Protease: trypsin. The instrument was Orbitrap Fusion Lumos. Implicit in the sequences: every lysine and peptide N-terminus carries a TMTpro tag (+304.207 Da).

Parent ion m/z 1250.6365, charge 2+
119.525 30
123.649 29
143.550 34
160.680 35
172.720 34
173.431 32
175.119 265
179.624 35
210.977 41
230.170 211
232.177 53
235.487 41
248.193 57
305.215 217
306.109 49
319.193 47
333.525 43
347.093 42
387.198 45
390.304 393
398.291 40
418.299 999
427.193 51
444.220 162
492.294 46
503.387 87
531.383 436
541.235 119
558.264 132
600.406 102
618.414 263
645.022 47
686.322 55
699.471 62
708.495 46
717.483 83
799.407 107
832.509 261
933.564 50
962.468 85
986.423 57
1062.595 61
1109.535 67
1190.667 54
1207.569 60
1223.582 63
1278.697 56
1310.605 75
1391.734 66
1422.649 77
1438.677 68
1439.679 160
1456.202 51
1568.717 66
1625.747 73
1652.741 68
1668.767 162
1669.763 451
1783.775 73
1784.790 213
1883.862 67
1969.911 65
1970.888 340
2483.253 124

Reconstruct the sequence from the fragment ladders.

With m/z 1250.6365 and charge 2+, the precursor has a neutral mass of 2499.258 Da.

From a start of water plus a proton (19.018), the y ions read from the C-terminal end:
y1 175.119: +156.101 = R
y3 387.198: +212.079 = tentatively D + P, order unknown
y4 444.220: +57.022 = G
y5 558.264: +114.044 = N
y6 686.322: +128.058 = Q
y7 799.407: +113.085 = L/I
y8 962.468: +163.061 = Y
y9 1109.535: +147.067 = F
y10 1223.582: +114.047 = N
y11 1310.605: +87.023 = S
y12 1438.677: +128.072 = Q
y14 1668.767: +230.090 = tentatively E + T, or M + V, order unknown
y15 1783.775: +115.008 = D
Last y -> MH+ (whole peptide): 716.49 = a gap, not read here

b ions read from the N-terminal end; the starting point is a proton (1.007):
b1 418.299: +417.292 = L/I with the terminal +304.21
b2 531.383: +113.084 = L/I
b3 618.414: +87.031 = S
b4 717.483: +99.069 = V
b5 832.509: +115.026 = D
b6 933.564: +101.055 = T
b7 1062.595: +129.031 = E
b8 1190.667: +128.072 = Q
b10 1391.734: +201.067 = tentatively N + S, order unknown

Sequence with mass gaps: LLSVDTEQSNFYLQNG[212.079 Da]R. I and L are not distinguished.

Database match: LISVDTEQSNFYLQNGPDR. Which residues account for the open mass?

212.079 Da is PD, whose residues add up to 212.080.
The peptide's calculated mass is 2499.257 Da.

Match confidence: 0.99
Interpreted peaks:
y(1)	175.119
tag ion	305.215
y(3)	387.198
a(1)	390.304
b(1)	418.299
y(4)-NH3	427.193
y(4)	444.220
a(2)	503.387
b(2)	531.383
y(5)-NH3	541.235
y(5)	558.264
b(3)-H2O	600.406
b(3)	618.414
y(6)	686.322
b(4)-H2O	699.471
b(4)	717.483
y(7)	799.407
b(5)	832.509
b(6)	933.564
y(8)	962.468
b(7)	1062.595
y(9)	1109.535
b(8)	1190.667
y(10)	1223.582
y(11)	1310.605
b(10)	1391.734
y(12)	1438.677
y(14)	1668.767
y(15)	1783.775